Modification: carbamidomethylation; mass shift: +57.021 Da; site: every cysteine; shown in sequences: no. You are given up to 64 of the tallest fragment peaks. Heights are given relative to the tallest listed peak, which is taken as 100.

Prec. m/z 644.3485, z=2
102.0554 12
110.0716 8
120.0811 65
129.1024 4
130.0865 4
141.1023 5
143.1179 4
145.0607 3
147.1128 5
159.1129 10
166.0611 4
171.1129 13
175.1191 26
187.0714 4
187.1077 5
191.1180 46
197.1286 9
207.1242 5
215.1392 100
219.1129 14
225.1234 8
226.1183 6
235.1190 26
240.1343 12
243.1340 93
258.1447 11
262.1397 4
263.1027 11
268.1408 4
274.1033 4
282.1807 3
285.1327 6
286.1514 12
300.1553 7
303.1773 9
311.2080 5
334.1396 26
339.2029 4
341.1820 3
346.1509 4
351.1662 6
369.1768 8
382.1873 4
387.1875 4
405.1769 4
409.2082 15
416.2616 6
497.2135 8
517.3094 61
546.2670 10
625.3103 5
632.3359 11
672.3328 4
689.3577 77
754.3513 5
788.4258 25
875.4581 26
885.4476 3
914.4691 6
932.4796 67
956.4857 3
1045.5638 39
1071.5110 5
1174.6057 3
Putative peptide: LELGSVGDTIQR 0.99
PTMs: none | Calculated mass: 1286.6830 Da | Precursor error: -0.5 ppm | Explained intensity: 65% | Bond coverage: 11 of 11 | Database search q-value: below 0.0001 | Protein: ATP-dependent 6-phosphofructokinase (pfkA, P65694) | Neutral mass: 1286.682 Da
Interpreted peaks:
ion	m/z
y1	175.1191
y2	303.1773
y3	416.2616
y4	517.3094
y5	632.3359
y6	689.3577
y7	788.4258
y8	875.4581
y9	932.4796
y10	1045.5638
y11	1174.6057
b2	243.1340
y2-NH3	286.1514
y6-NH3	672.3328
y9-H2O	914.4691
b2-H2O	225.1234
a2	215.1392
int LG-CO	143.1179
int GS	145.0607
int SV-CO	159.1129
int LG	171.1129
int SV	187.1077
int LGS-H2O	240.1343
int LGS	258.1447
int GDT	274.1033
int ELG	300.1553
int ELGS	387.1875
imm. E	102.0554

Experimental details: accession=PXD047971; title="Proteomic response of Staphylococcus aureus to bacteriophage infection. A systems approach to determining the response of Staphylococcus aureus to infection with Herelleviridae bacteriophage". Derived from Staphylococcus aureus. Conditions of this sample: strain: SA191REV (sequence type 239); material: cells; medium: LB. Digestion: trypsin. The measurements were made on Q Exactive HF.